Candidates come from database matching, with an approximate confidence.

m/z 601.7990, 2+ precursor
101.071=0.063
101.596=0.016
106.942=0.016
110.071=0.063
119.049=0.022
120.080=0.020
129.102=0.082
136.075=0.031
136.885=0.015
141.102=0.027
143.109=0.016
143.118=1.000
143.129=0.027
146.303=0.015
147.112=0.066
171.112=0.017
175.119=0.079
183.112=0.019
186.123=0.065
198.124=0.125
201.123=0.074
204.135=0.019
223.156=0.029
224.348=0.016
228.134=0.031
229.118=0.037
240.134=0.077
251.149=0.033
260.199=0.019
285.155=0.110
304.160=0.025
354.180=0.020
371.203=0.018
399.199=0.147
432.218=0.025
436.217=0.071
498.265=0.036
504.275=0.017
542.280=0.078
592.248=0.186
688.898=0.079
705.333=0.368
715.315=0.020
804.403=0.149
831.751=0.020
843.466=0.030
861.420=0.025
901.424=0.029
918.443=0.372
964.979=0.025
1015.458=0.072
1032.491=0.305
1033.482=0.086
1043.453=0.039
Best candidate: [Carbamidomethyl]-INNVLC[Carbamidomethyl]QER [85%]; or none of these [15%]
Modified residues: carbamidomethylation on the N-terminus and carbamidomethylation on C6 | Formula: C48H83N17O17S | Precursor error: -3.2 ppm | Explained intensity: 67% | Backbone bonds with an ion: 8 of 8 | Protein match: Myosin-2 heavy chain (mhcA, P08799) | Species: Dictyostelium discoideum | Neutral mass: 1201.583 Da
Peaks accounted for:
101.071: imm. Q
143.118: a1
171.112: b1
175.119: y1
285.155: b2
304.160: y2
371.203: a3
399.199: b3
432.218: y3
498.265: b4
592.248: y4
705.333: y5
804.403: y6
901.424: y7-NH3
918.443: y7
1015.458: y8-NH3
1032.491: y8

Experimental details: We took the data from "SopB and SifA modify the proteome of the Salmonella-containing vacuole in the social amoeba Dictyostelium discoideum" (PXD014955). The study covers Dictyostelium discoideum and Salmonella enterica subsp. enterica serovar Typhimurium str. 14028S. Vacuole-enriched fractions run on NuPAGE 4-12% gel, each lane cut into 10 slices, reduced, alkylated, in-gel trypsin digestion, C18 desalting; nano-LC (EASY-nLC 1000, 15 cm C18, 30 min gradient) on Q Exactive Plus, DDA top-10 HCD. Proteolysis was carried out with trypsin. Fragmentation was done with HCD.